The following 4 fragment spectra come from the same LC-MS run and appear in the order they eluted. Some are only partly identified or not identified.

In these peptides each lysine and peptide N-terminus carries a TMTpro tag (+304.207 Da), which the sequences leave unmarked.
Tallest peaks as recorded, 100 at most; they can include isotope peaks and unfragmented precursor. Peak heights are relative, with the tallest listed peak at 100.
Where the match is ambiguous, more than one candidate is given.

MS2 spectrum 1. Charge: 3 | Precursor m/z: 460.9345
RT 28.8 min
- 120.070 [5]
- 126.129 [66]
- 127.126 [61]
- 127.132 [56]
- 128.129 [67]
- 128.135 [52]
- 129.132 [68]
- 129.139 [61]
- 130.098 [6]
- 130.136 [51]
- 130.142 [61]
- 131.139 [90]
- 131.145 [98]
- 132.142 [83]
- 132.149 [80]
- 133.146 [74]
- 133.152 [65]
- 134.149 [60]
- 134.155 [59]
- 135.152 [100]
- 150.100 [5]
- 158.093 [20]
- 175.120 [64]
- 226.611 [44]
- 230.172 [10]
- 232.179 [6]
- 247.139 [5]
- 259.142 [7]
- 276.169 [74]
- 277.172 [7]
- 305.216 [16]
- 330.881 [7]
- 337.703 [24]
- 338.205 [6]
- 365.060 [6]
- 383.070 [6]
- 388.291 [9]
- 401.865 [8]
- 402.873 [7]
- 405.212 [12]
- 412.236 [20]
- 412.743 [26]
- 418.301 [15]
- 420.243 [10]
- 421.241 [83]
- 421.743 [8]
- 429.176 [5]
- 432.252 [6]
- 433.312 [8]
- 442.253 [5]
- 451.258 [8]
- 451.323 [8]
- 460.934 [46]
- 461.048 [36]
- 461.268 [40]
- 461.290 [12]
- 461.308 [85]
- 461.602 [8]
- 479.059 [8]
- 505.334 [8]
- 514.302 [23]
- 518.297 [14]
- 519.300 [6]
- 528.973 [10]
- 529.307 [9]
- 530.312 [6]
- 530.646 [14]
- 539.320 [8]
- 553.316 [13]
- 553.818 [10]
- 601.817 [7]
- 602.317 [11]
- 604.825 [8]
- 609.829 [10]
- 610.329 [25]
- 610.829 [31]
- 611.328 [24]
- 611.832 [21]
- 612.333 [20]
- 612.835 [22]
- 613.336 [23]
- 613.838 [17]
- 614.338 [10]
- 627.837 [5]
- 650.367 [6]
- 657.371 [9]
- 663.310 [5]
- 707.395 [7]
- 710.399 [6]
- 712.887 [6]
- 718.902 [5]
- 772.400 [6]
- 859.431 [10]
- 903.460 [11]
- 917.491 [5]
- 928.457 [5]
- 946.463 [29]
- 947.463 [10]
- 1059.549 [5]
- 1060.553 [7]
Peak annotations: {"126.129": "tag reporter", "127.126": "tag reporter", "127.132": "tag reporter", "128.129": "tag reporter", "128.135": "tag reporter", "129.132": "tag reporter", "129.139": "tag reporter", "130.136": "tag reporter", "130.142": "tag reporter", "131.139": "tag reporter", "131.145": "tag reporter", "132.142": "tag reporter", "132.149": "tag reporter", "133.146": "tag reporter", "133.152": "tag reporter", "134.149": "tag reporter", "134.155": "tag reporter", "135.152": "tag reporter", "158.093": "y1-NH3", "175.120": "y1", "259.142": "y2-NH3", "276.169": "y2", "277.172": "y2 M+1", "305.216": "intact tag", "337.703": "y5^2", "338.205": "y5^2 M+1", "405.212": "y3", "418.301": "b1", "432.252": "b5^2", "460.934": "p^3", "461.268": "p^3 M+1", "461.602": "p^3 M+2", "505.334": "b2", "518.297": "y4", "519.300": "y4 M+1", "553.316": "b7^2", "553.818": "b7^2 M+1", "657.371": "y5-NH3", "707.395": "b4", "772.400": "y6-NH3", "859.431": "y7-NH3", "946.463": "y8-NH3", "947.463": "y8-NH3 M+1"}
Peptide: LSSDRLETR
Estimated confidence: very high, 99%
Error: +8.9 ppm
Bond coverage: 7 of 8
From protein: Unconventional myosin-XVIIIa (Myo18a, Q9JMH9)
Position in protein: 1278-1286
Species: Mus musculus
Order taken from the database: S3-D4

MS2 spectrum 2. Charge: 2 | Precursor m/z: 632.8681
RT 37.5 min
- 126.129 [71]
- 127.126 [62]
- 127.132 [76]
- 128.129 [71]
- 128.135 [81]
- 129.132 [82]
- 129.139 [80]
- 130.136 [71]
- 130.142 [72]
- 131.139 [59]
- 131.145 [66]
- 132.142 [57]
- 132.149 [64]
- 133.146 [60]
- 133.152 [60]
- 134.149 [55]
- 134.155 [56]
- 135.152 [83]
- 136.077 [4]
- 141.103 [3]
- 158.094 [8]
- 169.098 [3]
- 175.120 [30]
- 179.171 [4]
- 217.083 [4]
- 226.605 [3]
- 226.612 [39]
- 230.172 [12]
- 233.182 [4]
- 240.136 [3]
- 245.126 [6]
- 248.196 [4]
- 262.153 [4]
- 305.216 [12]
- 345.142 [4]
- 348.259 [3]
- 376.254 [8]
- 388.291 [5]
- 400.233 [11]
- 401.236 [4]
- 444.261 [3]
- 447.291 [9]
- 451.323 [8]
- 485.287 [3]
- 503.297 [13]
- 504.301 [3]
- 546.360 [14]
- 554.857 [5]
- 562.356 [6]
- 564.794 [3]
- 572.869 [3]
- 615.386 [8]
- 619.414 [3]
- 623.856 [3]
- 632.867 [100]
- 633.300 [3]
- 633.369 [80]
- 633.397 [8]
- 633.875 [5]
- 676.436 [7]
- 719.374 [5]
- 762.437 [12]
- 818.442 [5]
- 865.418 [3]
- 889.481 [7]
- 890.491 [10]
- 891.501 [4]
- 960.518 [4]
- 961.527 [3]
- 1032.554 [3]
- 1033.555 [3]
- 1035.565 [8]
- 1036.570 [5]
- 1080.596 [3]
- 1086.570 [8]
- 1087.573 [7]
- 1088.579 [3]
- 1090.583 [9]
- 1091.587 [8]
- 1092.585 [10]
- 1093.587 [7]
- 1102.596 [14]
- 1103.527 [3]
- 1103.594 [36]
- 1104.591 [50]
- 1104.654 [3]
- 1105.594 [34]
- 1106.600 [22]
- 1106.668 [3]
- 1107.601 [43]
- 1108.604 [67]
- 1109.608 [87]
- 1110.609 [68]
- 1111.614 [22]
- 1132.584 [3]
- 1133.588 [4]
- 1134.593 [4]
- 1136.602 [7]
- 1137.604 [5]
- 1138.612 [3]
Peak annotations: {"126.129": "tag reporter", "127.126": "tag reporter", "127.132": "tag reporter", "128.129": "tag reporter", "128.135": "tag reporter", "129.132": "tag reporter", "129.139": "tag reporter", "130.136": "tag reporter", "130.142": "tag reporter", "131.139": "tag reporter", "131.145": "tag reporter", "132.142": "tag reporter", "132.149": "tag reporter", "133.146": "tag reporter", "133.152": "tag reporter", "134.149": "tag reporter", "134.155": "tag reporter", "135.152": "tag reporter", "158.094": "y1-NH3", "175.120": "y1", "245.126": "y2-NH3", "262.153": "y2", "305.216": "intact tag", "345.142": "internal-SEQ", "348.259": "a1", "376.254": "b1", "447.291": "b2", "485.287": "y4-H2O", "503.297": "y4", "504.301": "y4 M+1", "546.360": "b3", "615.386": "b4-H2O", "623.856": "p-H2O^2", "632.867": "p^2", "633.369": "p^2 M+1", "633.875": "p^2 M+2", "719.374": "y6", "762.437": "b5", "818.442": "y7", "889.481": "y8", "890.491": "b6", "891.501": "b6 M+1"}
Peptide: AAVSEQLSR
Estimated confidence: very high, 99%
Error: +8.6 ppm
Bond coverage: 7 of 8
From protein: BTB/POZ domain-containing protein 8 (Btbd8, D3YUB6)
Position in protein: 38-46
Species: Mus musculus
Order taken from the database: S4-E5

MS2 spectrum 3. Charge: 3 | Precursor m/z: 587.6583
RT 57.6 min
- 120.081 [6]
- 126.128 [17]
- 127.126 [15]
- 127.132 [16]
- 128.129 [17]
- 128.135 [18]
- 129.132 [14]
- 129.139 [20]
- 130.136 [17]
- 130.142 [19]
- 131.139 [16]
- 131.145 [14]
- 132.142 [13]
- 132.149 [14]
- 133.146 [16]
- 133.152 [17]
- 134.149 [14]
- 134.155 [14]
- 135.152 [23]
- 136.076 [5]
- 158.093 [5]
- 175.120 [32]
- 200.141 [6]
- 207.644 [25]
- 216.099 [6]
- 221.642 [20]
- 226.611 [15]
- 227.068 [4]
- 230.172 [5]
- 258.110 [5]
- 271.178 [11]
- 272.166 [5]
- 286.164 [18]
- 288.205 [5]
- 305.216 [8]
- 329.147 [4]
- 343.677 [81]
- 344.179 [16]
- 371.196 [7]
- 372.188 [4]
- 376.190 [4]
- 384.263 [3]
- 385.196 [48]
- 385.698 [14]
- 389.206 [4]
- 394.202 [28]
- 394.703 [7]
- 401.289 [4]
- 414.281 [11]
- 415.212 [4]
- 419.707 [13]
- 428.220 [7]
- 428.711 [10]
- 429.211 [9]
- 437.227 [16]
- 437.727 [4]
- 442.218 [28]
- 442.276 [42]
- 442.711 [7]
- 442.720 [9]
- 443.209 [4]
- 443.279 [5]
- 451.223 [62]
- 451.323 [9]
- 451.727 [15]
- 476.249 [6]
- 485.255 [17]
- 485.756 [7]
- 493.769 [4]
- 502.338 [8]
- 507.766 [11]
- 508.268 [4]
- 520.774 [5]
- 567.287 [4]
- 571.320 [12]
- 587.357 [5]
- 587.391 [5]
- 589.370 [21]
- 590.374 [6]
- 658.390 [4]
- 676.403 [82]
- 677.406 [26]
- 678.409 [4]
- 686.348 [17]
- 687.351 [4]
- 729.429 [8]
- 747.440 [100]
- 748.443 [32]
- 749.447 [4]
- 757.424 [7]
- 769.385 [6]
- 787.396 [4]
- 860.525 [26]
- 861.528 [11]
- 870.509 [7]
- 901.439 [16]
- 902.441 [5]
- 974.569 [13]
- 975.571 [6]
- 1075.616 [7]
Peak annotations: {"126.128": "tag reporter", "127.126": "tag reporter", "127.132": "tag reporter", "128.129": "tag reporter", "128.135": "tag reporter", "129.132": "tag reporter", "129.139": "tag reporter", "130.136": "tag reporter", "130.142": "tag reporter", "131.139": "tag reporter", "131.145": "tag reporter", "132.142": "tag reporter", "132.149": "tag reporter", "133.146": "tag reporter", "133.152": "tag reporter", "134.149": "tag reporter", "134.155": "tag reporter", "135.152": "tag reporter", "158.093": "y1-NH3", "175.120": "y1", "216.099": "internal-TN", "221.642": "b1^2", "271.178": "y2-NH3", "286.164": "b2^2", "288.205": "y2", "305.216": "intact tag", "343.677": "b3^2", "344.179": "b3^2 M+1", "384.263": "y3-NH3", "385.196": "b4-H2O^2", "385.698": "b4-H2O^2 M+1", "389.206": "internal-SSTL", "394.202": "b4^2", "394.703": "b4^2 M+1", "401.289": "y3", "414.281": "a1", "442.218": "b5-H2O^2", "442.276": "b1", "442.711": "b5-NH3^2", "442.720": "b5-H2O^2 M+1", "443.209": "b5-NH3^2 M+1", "451.223": "b5^2", "451.727": "b5^2 M+1", "502.338": "y4", "507.766": "b6^2", "508.268": "b6^2 M+1", "571.320": "b2", "589.370": "y5", "590.374": "y5 M+1", "658.390": "y6-H2O", "676.403": "y6", "677.406": "y6 M+1", "678.409": "y6 M+2", "686.348": "b3", "687.351": "b3 M+1", "729.429": "y7-H2O", "747.440": "y7", "748.443": "y7 M+1", "749.447": "y7 M+2", "769.385": "b4-H2O", "787.396": "b4", "860.525": "y8", "861.528": "y8 M+1", "901.439": "b5", "902.441": "b5 M+1", "974.569": "y9", "975.571": "y9 M+1", "1075.616": "y10"}
Peptide: HEDTNLASSTLLR
Estimated confidence: low, 50%
Could also be: HEDTNLASSTILR [low, 50%]

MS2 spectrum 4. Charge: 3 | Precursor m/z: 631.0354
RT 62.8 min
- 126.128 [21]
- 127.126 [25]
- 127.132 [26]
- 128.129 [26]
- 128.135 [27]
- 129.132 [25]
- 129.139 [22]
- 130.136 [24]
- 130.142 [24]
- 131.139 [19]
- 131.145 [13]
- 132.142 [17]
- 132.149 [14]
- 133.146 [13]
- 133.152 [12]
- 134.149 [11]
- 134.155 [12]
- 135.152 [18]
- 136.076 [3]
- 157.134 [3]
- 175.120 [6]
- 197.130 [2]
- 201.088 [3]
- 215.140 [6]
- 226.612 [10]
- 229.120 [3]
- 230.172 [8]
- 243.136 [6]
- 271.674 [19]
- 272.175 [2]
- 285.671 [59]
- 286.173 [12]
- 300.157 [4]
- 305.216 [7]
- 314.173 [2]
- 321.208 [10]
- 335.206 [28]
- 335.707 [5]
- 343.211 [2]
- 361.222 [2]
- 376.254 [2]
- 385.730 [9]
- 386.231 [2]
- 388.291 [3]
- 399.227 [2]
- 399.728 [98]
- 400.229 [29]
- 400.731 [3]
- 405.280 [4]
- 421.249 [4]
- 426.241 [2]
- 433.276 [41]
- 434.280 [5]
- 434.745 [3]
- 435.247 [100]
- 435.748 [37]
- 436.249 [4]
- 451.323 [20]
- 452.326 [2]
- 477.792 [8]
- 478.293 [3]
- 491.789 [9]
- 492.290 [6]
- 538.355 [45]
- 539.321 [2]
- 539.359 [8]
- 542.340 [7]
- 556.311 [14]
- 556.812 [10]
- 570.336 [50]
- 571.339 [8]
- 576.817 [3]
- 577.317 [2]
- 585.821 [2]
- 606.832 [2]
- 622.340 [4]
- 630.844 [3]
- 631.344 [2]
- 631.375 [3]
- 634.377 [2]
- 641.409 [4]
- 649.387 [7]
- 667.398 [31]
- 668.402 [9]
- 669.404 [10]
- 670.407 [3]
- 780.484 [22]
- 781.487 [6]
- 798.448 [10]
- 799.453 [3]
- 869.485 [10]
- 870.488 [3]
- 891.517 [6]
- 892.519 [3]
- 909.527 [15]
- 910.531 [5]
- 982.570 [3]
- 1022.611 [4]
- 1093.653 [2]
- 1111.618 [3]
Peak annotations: {"126.128": "tag reporter", "127.126": "tag reporter", "127.132": "tag reporter", "128.129": "tag reporter", "128.135": "tag reporter", "129.132": "tag reporter", "129.139": "tag reporter", "130.136": "tag reporter", "130.142": "tag reporter", "131.139": "tag reporter", "131.145": "tag reporter", "132.142": "tag reporter", "132.149": "tag reporter", "133.146": "tag reporter", "133.152": "tag reporter", "134.149": "tag reporter", "134.155": "tag reporter", "135.152": "tag reporter", "201.088": "internal-EA", "215.140": "internal-IE-CO", "229.120": "internal-VE", "243.136": "internal-IE", "285.671": "b2^2", "286.173": "b2^2 M+1", "300.157": "internal-VEA", "305.216": "intact tag", "314.173": "internal-EAI", "335.206": "b3^2", "335.707": "b3^2 M+1", "399.728": "b4^2", "400.229": "b4^2 M+1", "400.731": "b4^2 M+2", "405.280": "a1", "426.241": "b5-H2O^2", "433.276": "b1", "434.280": "b1 M+1", "435.247": "b5^2", "435.748": "b5^2 M+1", "436.249": "b5^2 M+2", "451.323": "y1", "452.326": "y1 M+1", "491.789": "b6^2", "492.290": "b6^2 M+1", "538.355": "y2", "539.359": "y2 M+1", "542.340": "a2", "556.311": "b7^2", "556.812": "b7^2 M+1", "570.336": "b2", "571.339": "b2 M+1", "641.409": "a3", "649.387": "y3-H2O", "667.398": "y3", "668.402": "y3 M+1", "669.404": "b3", "670.407": "b3 M+1", "780.484": "y4", "781.487": "y4 M+1", "798.448": "b4", "799.453": "b4 M+1", "869.485": "b5", "870.488": "b5 M+1", "891.517": "y5-H2O", "892.519": "y5-H2O M+1", "909.527": "y5", "910.531": "y5 M+1", "982.570": "b6", "1022.611": "y6", "1093.653": "y7", "1111.618": "b7"}
Peptide: QHVEAIELESK
Estimated confidence: very high, 99%
Error: +7.2 ppm
Bond coverage: 10 of 10
Order taken from the database: none

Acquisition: The sample was taken from Mus musculus. The sample: run type: fraction series; material: neocortex; fraction: basic pH fraction 54. Proteolytic enzyme: trypsin. The spectra come from Orbitrap Exploris 480, and fragmentation was by HCD.